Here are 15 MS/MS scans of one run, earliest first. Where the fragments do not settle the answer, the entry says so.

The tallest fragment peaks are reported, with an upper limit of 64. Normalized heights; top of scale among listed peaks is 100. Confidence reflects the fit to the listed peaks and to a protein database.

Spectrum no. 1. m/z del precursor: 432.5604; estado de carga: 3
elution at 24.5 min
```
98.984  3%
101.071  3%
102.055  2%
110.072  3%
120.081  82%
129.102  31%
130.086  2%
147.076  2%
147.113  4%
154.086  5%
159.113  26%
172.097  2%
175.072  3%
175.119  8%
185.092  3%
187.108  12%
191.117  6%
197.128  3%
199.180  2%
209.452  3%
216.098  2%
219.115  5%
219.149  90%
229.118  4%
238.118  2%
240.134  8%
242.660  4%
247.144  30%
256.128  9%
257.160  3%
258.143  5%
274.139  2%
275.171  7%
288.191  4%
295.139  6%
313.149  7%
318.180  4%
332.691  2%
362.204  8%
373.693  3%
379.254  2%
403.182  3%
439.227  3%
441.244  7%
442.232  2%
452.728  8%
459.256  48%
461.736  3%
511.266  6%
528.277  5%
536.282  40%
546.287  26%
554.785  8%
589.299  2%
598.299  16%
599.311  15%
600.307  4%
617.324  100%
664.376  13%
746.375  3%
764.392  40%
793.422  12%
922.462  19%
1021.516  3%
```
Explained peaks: 102.055 [imm(E)] | 159.113 [a2] | 175.119 [y1] | 187.108 [b2] | 256.128 [b3-H2O] | 274.139 [b3] | 332.691 [y5++] | 403.182 [internal SSVE] | 439.227 [y3] | 452.728 [y7-H2O++] | 461.736 [y7++] | 511.266 [y8++] | 536.282 [y4] | 554.785 [y9++] | 589.299 [y10-H2O++] | 598.299 [y10++] | 664.376 [y5] | 793.422 [y6] | 922.462 [y7]
Call: VSSVEEKPYTR picked at isotope +1
Confidence: 99%

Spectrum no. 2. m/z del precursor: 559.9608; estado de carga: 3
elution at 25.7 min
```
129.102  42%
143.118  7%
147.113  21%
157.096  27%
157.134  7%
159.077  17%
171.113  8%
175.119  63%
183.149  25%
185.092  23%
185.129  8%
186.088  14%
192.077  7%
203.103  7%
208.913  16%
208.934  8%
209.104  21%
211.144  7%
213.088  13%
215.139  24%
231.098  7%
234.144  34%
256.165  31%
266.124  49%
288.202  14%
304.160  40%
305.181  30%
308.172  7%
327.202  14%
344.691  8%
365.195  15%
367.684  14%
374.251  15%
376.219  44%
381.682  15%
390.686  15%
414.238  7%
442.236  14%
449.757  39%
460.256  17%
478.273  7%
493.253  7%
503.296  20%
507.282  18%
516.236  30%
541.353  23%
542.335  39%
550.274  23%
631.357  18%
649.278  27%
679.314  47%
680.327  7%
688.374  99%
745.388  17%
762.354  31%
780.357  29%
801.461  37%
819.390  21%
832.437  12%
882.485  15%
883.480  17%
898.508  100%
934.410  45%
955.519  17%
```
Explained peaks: 175.119 [y1] | 209.104 [b2] | 308.172 [b3] | 344.691 [y6++] | 365.195 [b4] | 374.251 [y3] | 381.682 [b7-H2O++] | 390.686 [b7++] | 449.757 [y8++] | 493.253 [b5] | 503.296 [y4] | 631.357 [y5] | 679.314 [b6] | 688.374 [y6] | 762.354 [b7-H2O] | 780.357 [b7] | 801.461 [y7] | 898.508 [y8]
Call: AHVGQE(+57.02)TPLGQEAKR
Confidence: 65%
Runners-up: AH(+57.02)VGQETPLGQEAKR (confidence 5%); something unlisted (confidence 30%)
The peaks do not settle the modification site.

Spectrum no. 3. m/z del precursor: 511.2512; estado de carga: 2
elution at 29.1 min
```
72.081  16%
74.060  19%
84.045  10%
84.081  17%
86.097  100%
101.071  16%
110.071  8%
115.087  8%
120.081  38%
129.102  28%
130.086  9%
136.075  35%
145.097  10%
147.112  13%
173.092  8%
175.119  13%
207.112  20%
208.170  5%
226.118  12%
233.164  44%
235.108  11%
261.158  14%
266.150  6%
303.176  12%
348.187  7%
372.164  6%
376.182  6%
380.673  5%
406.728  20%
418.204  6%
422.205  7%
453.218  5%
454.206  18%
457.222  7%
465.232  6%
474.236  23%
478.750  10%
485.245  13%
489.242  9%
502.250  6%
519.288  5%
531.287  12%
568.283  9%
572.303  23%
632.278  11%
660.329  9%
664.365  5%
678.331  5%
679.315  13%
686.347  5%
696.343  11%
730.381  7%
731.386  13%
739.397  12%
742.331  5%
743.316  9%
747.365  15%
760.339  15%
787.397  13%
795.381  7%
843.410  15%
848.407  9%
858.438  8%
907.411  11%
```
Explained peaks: 84.045 [imm(Q-NH3)] | 84.081 [imm(K-NH3)] | 86.097 [imm(L/I)] | 101.071 [imm(Q)] | 110.071 [imm(H)] | 120.081 [imm(F)] | 129.102 [y1-H2O] | 130.086 [y1-NH3] | 147.112 [y1] | 233.164 [a2] | 261.158 [b2] | 348.187 [y3] | 372.164 [b6-NH3++] | 380.673 [b6++] | 422.205 [y7-CH4SO++] | 454.206 [y7++] | 478.750 [parent-CH4SO++] | 485.245 [y4] | 568.283 [y5-CH4SO] | 632.278 [y5] | 696.343 [y6-CH4SO] | 742.331 [b6-H2O] | 743.316 [b6-NH3] | 760.339 [b6] | 843.410 [y7-CH4SO] | 907.411 [y7]
Call: IFQM(+15.99)HSNK picked at isotope +1
Confidence: 99%

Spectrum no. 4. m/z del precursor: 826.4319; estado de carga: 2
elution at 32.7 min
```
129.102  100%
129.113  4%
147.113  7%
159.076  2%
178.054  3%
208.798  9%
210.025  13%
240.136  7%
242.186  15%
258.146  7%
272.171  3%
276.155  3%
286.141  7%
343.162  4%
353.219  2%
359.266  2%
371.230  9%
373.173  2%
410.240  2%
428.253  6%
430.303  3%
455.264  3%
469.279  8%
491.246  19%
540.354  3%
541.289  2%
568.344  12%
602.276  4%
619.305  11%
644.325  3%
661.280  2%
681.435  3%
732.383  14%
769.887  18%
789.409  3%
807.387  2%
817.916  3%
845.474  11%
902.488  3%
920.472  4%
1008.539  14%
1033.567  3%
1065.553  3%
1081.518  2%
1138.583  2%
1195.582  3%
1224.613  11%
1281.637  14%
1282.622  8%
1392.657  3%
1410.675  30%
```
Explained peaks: 129.102 [y1-H2O] | 147.113 [y1] | 242.186 [b2] | 258.146 [y2-H2O] | 276.155 [y2] | 353.219 [b3-H2O] | 371.230 [b3] | 491.246 [y4] | 602.276 [y5-NH3] | 619.305 [y5] | 644.325 [b5] | 732.383 [y6] | 769.887 [y12++] | 807.387 [b6] | 817.916 [parent-NH3++] | 845.474 [y7] | 920.472 [b7] | 1008.539 [y8] | 1281.637 [y10] | 1392.657 [y11-H2O] | 1410.675 [y11]
Call: IKESE(+57.02)YLLQSQEK
Confidence: 70%
Runners-up: something unlisted (confidence 30%)

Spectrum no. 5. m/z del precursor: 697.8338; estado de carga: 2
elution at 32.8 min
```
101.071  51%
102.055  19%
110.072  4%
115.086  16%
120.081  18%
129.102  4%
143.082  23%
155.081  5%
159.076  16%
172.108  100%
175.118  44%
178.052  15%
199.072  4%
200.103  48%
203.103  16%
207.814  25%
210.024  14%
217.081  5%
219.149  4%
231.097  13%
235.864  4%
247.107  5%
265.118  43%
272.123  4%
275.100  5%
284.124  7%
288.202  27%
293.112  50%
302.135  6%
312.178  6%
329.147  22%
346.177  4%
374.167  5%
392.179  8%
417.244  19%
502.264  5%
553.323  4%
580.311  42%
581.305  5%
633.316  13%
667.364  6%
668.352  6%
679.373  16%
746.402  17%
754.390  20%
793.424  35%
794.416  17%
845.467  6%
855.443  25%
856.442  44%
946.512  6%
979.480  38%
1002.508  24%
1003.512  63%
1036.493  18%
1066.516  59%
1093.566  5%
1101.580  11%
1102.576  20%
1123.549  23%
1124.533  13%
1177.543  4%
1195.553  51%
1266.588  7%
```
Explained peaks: 101.071 [a1] | 102.055 [imm(E)] | 172.108 [a2] | 175.118 [y1] | 199.072 [internal ES-H2O] | 200.103 [b2] | 217.081 [internal ES] | 265.118 [internal YE-CO] | 275.100 [internal YE-H2O] | 288.202 [y2] | 293.112 [internal YE] | 329.147 [b3] | 374.167 [internal VYE-H2O] | 392.179 [internal VYE] | 417.244 [y3] | 580.311 [y4] | 679.373 [y5] | 793.424 [y6] | 979.480 [y8] | 1066.516 [y9] | 1177.543 [y10-H2O] | 1195.553 [y10] | 1266.588 [y11]
Call: (+57.02)-AAESGENVYEIR
Confidence: 75%
Runners-up: something unlisted (confidence 25%)

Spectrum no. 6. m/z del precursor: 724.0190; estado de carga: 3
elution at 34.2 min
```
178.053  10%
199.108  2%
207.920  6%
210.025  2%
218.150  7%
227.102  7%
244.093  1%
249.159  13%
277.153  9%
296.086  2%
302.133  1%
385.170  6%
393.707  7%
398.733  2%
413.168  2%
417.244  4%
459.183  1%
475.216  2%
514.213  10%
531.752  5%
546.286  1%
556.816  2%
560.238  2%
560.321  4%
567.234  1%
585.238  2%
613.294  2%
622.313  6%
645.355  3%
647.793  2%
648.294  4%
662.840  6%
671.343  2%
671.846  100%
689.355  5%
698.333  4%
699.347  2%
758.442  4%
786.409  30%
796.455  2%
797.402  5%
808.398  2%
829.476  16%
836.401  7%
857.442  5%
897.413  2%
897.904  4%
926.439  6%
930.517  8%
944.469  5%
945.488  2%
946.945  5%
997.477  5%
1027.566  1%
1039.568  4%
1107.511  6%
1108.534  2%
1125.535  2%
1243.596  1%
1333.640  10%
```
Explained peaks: 249.159 [a2] | 277.153 [b2] | 385.170 [internal SAPE] | 393.707 [y7++] | 531.752 [b9++] | 560.321 [y5] | 613.294 [b10++] | 647.793 [b11-H2O++] | 648.294 [b11-H2O++ isotope] | 671.343 [y6-H2O] | 689.355 [y6] | 699.347 [b6] | 786.409 [y7] | 836.401 [b7] | 857.442 [y8] | 897.413 [y16++] | 944.469 [y9] | 946.945 [y17++] | 1333.640 [y12]
Call: LYVDHAHPEYSAPEVTNAR picked at isotope +1
Confidence: 99%

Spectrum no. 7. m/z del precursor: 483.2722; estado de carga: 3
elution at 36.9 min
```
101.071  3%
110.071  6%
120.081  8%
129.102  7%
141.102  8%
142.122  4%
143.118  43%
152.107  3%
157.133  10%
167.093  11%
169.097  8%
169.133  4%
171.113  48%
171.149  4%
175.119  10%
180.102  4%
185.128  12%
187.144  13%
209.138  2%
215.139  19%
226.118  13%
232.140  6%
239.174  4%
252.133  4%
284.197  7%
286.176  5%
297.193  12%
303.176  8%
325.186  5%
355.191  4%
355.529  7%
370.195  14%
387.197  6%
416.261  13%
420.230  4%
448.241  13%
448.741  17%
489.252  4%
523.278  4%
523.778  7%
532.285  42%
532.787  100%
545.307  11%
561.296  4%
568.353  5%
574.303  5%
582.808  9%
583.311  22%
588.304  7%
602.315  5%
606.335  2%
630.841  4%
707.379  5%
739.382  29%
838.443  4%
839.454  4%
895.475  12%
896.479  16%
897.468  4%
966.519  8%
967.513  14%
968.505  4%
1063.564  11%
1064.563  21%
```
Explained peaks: 110.071 [imm(H)] | 141.102 [internal PA-CO] | 143.118 [a2] | 157.133 [internal AL-CO] | 169.097 [internal PA] | 171.113 [b2] | 175.119 [y1] | 185.128 [internal AL] | 187.144 [internal LT-CO] | 215.139 [internal LT] | 226.118 [internal PAG] | 232.140 [y2] | 284.197 [b3] | 286.176 [internal ALT] | 303.176 [y3] | 325.186 [internal PAGV] | 370.195 [y6++] | 416.261 [y4] | 448.241 [y8++] | 523.278 [y10-H2O++] | 523.778 [y10-NH3++] | 532.285 [y10++] | 545.307 [y5] | 582.808 [y11++] | 630.841 [y12-NH3++] | 739.382 [y6] | 838.443 [y7] | 895.475 [y8] | 966.519 [y9] | 1063.564 [y10]
Call: VALTPAGVH(+57.02)ELAGR
Confidence: 55%
Runners-up: VALTPAGVHE(+57.02)LAGR (confidence 15%); something unlisted (confidence 30%)
The peaks do not settle the modification site.

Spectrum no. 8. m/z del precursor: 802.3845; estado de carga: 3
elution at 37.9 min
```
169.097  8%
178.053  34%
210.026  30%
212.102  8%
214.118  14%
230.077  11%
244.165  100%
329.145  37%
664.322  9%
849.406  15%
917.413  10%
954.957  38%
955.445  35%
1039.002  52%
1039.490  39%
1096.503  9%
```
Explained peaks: 169.097 [internal PA] | 212.102 [internal PN] | 214.118 [b2] | 230.077 [internal ND] | 244.165 [y2] | 329.145 [b3] | 664.322 [y6] | 849.406 [y16++] | 954.957 [y18++] | 1039.002 [y20++] | 1096.503 [y21++]
Call: VNDPAPNPHATAEEVQAAYADPK
Confidence: 90%

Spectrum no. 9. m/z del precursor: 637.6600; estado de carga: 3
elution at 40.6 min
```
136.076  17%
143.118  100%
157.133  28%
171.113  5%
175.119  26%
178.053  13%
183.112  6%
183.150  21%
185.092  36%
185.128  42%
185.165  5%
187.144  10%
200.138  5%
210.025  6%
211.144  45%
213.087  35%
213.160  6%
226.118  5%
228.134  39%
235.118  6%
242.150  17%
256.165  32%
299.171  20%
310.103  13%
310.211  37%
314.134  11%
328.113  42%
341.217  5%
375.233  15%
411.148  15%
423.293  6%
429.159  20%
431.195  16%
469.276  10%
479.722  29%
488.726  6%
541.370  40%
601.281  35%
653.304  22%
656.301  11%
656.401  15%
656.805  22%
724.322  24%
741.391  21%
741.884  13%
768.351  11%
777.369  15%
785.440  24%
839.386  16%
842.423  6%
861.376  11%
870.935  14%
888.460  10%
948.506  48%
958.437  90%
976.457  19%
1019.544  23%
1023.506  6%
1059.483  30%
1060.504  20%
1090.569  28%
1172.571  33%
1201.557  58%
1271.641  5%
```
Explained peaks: 136.076 [imm(Y)] | 143.118 [a1] | 171.113 [b1] | 175.119 [y1] | 200.138 [a2] | 228.134 [b2] | 299.171 [internal GLQ] | 341.217 [b3] | 375.233 [y3] | 469.276 [b4] | 479.722 [y8-H2O++] | 488.726 [y8++] | 601.281 [y10++] | 656.301 [y11-H2O++] | 656.805 [y11-NH3++] | 768.351 [y6] | 777.369 [y13-NH3++] | 839.386 [y7] | 842.423 [y14++] | 870.935 [y15++] | 958.437 [y8-H2O] | 1201.557 [y10]
Call: (+57.02)-IGLQLQPQHADYDSIR
Confidence: 85%
Runners-up: something unlisted (confidence 15%)

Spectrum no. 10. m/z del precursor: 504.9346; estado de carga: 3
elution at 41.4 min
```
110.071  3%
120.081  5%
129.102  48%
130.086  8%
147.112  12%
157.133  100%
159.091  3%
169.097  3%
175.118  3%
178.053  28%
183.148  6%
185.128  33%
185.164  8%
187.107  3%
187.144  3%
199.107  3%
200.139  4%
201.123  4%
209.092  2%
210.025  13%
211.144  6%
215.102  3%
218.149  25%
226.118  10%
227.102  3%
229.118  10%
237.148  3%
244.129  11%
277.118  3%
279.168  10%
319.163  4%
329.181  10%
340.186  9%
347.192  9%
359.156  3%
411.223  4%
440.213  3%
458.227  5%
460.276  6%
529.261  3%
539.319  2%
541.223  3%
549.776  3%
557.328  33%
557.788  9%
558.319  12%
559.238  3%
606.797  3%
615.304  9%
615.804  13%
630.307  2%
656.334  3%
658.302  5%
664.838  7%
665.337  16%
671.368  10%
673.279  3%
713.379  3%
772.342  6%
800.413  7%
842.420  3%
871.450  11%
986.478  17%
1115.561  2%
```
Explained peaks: 129.102 [y1-H2O] | 130.086 [y1-NH3] | 147.112 [y1] | 157.133 [a2] | 183.148 [internal PL-CO] | 185.128 [b2] | 187.107 [internal VD-CO] | 200.139 [y2-H2O] | 201.123 [y2-NH3] | 211.144 [internal PL] | 215.102 [internal VD] | 218.149 [y2] | 244.129 [internal DK] | 279.168 [y5++] | 329.181 [y3-H2O] | 340.186 [internal PLE] | 347.192 [y3] | 359.156 [internal DKD] | 411.223 [internal PLEA] | 458.227 [internal VDKD] | 460.276 [y4] | 539.319 [y5-H2O] | 557.328 [y5] | 557.788 [y10++] | 615.304 [y11++] | 664.838 [y12++] | 671.368 [y6] | 713.379 [b7] | 800.413 [y7] | 842.420 [b8] | 871.450 [y8] | 986.478 [y9]
Call: ALVDKDAENPLEAK
Confidence: 99%

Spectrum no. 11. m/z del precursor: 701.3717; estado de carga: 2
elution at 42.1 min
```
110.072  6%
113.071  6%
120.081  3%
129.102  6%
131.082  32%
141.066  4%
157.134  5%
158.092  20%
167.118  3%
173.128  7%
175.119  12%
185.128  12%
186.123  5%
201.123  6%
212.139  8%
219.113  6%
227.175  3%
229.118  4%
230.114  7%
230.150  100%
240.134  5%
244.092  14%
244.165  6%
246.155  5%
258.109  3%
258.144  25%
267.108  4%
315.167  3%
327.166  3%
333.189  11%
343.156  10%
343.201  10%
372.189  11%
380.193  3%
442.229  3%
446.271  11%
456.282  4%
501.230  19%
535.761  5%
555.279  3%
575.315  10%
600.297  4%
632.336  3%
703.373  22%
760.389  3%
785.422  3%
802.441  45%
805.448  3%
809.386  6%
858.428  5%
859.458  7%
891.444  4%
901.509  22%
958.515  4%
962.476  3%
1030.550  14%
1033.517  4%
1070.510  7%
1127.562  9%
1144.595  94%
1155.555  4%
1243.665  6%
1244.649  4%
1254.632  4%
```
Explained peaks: 131.082 [a1] | 158.092 [y1-NH3] | 173.128 [internal LS-CO] | 175.119 [y1] | 201.123 [internal LS] | 229.118 [internal EV] | 230.114 [internal QE-CO] | 230.150 [a2] | 240.134 [b2-H2O] | 244.092 [internal NE] | 246.155 [y2] | 258.109 [internal QE] | 258.144 [b2] | 333.189 [y3] | 372.189 [b3] | 442.229 [internal VNEV] | 446.271 [y4] | 501.230 [b4] | 575.315 [y5] | 600.297 [b5] | 703.373 [y6] | 785.422 [y7-NH3] | 802.441 [y7] | 901.509 [y8] | 1030.550 [y9] | 1127.562 [y10-NH3] | 1144.595 [y10] | 1243.665 [y11]
Call: (+57.02)-TVNEVVQELSAR
Confidence: 80%
Runners-up: something unlisted (confidence 20%)

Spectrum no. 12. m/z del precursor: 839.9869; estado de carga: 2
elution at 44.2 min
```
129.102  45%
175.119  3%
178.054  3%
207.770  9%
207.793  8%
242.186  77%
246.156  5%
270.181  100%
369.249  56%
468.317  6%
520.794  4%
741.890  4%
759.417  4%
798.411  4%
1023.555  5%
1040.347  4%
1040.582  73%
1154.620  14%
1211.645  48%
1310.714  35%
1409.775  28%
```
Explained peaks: 129.102 [a1] | 175.119 [y1] | 242.186 [a2] | 246.156 [y2] | 270.181 [b2] | 369.249 [b3] | 468.317 [b4] | 520.794 [y10++] | 1023.555 [y10-NH3] | 1040.582 [y10] | 1154.620 [y11] | 1211.645 [y12] | 1310.714 [y13] | 1409.775 [y14]
Call: (+57.02)-VLVVGNPANTNALIAR
Confidence: 35%
Runners-up: something unlisted (confidence 65%)

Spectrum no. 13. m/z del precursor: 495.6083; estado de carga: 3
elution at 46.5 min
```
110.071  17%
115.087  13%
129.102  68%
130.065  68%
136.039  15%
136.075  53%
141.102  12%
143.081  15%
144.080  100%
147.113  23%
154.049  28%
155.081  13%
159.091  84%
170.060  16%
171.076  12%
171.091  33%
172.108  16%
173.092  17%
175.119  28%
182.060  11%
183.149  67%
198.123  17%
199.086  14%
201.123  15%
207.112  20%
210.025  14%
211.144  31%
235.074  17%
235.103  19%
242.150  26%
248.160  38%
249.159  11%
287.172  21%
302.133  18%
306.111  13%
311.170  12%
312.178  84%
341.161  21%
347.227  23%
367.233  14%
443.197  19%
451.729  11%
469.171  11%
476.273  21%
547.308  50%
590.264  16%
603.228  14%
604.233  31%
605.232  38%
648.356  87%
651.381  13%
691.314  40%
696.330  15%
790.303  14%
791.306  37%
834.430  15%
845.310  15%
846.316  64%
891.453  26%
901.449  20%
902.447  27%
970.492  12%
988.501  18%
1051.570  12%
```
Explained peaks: 129.102 [y1-H2O] | 147.113 [y1] | 159.091 [imm(W)] | 248.160 [y2] | 249.159 [b4++] | 287.172 [b2] | 302.133 [internal TAE] | 341.161 [internal PGW] | 347.227 [y3] | 476.273 [y4] | 547.308 [y5] | 648.356 [y6] | 651.381 [b6] | 834.430 [y7] | 891.453 [y8] | 970.492 [y9-H2O] | 988.501 [y9]
Call: (+57.02)-TKPLPGWTAEVTK
Confidence: 65%
Runners-up: TK(+57.02)PLPGWTAEVTK (confidence 5%); something unlisted (confidence 30%)
The peaks do not settle the modification site.

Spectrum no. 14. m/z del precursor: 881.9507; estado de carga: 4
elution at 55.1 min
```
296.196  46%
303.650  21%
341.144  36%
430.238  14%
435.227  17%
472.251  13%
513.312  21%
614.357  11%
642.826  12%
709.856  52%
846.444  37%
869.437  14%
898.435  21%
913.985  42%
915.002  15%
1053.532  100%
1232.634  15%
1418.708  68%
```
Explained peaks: 296.196 [internal PVV] | 709.856 [y14++] | 898.435 [b8] | 913.985 [y18++] | 1053.532 [b20++] | 1418.708 [y14]
Call: GQISHFDLPGTDTAAWPVVLPGSSHYLLAFGGGR picked at isotope +1
Confidence: 60%
Runners-up: something unlisted (confidence 40%)

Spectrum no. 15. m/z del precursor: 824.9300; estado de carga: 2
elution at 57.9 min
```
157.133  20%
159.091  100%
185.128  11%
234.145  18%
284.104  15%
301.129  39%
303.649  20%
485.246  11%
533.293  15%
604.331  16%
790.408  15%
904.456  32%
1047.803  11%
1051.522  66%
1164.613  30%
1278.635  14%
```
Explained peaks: 157.133 [a2] | 159.091 [imm(W)] | 185.128 [b2] | 234.145 [y2] | 301.129 [internal WN] | 485.246 [b4] | 533.293 [y4] | 604.331 [y5] | 790.408 [y6] | 904.456 [y7] | 1051.522 [y8] | 1164.613 [y9] | 1278.635 [y10]
Call: ALWNIFNWAE(+57.02)ISK
Confidence: 75%
Runners-up: something unlisted (confidence 25%)

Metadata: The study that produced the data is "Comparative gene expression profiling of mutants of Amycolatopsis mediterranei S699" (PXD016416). Sample origin: Amycolatopsis mediterranei S699. The sample: material: cells. Digestion protease: trypsin. The measurements were made on Q Exactive.